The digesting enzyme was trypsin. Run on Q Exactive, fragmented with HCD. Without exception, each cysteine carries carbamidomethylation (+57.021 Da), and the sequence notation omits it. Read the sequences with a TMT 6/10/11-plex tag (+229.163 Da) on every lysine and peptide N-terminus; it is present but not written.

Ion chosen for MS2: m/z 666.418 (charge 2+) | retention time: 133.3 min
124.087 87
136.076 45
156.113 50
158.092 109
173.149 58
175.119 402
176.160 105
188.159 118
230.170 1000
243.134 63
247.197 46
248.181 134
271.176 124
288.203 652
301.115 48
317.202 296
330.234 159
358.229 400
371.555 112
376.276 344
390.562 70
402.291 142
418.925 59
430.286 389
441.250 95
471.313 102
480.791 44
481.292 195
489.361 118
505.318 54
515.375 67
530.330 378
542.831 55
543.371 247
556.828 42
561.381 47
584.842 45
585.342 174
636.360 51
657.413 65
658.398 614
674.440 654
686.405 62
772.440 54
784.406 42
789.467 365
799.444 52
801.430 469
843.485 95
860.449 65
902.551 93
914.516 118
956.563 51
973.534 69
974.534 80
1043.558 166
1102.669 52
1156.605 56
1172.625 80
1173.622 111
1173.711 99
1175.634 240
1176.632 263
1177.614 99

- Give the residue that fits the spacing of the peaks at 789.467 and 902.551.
  That is a gap of 113.084, so it matches leucine or isoleucine (L/I) (residue mass 113.084).

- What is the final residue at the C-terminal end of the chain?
  Lysine, i.e. K.

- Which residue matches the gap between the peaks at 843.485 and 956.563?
  The gap comes to 113.078. The residue that fits is leucine or isoleucine (L/I), residue mass 113.084.

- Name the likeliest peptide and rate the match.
  SLIN(+0.98)GQIK
Confidence in the match: near certain
Also possible: n/a

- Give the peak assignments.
  230.17 = cleaved tag | 301.12 = int(N(+0.98)GQ) | 317.20 = b1 | 376.28 = y1 | 402.29 = a2 | 430.29 = b2 | 489.36 = y2 | 515.38 = a3 | 543.37 = b3 | 657.41 = precursor-H2O 2+ | 658.40 = b4 | 674.44 = y4 | 772.44 = y5-NH3 | 789.47 = y5 | 843.49 = b6 | 902.55 = y6 | 956.56 = b7

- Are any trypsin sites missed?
  None present.